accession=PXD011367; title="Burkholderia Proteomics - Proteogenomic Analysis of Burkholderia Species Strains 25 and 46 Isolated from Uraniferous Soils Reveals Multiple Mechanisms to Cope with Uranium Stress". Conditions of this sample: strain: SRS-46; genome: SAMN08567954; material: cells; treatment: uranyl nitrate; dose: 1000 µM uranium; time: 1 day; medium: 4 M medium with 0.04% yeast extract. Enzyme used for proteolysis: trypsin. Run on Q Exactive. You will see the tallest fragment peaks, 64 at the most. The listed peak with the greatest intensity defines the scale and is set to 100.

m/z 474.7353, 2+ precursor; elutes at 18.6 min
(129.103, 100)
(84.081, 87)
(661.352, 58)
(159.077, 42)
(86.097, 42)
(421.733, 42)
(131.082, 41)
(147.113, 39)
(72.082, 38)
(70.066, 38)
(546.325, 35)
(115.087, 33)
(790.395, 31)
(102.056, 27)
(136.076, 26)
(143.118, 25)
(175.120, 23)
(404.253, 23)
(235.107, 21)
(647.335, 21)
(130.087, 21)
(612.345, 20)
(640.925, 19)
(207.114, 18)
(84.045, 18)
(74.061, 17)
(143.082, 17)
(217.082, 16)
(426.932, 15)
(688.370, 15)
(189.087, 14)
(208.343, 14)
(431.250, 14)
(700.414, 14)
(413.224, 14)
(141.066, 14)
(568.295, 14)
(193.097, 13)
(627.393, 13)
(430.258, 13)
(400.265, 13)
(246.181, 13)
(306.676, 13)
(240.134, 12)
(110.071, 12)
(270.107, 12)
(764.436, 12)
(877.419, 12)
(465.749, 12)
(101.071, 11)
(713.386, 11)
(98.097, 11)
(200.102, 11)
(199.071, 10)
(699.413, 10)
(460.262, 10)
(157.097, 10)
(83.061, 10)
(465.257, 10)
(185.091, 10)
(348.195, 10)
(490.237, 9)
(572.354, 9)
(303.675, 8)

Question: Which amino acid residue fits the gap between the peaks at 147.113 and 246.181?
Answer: Gap: 99.068 | Match: valine (V) | Residue mass: 99.068

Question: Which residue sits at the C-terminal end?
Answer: K, lysine.

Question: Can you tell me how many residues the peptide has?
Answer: Number of residues: 10.

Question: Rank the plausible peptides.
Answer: ASEDAASAVK 99%

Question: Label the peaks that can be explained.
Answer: y1 147.113 | y2 246.181 | y4 404.253 | y6 546.325 | y7 661.352 | y8 790.395 | b2 159.077 | y1-H2O 129.103 | y1-NH3 130.087 | b2-H2O 141.066 | b3-H2O 270.107 | a2 131.082 | Imm-V 72.082 | Imm-E-H2O 84.045 | Imm-K-NH3 84.081 | Imm-E 102.056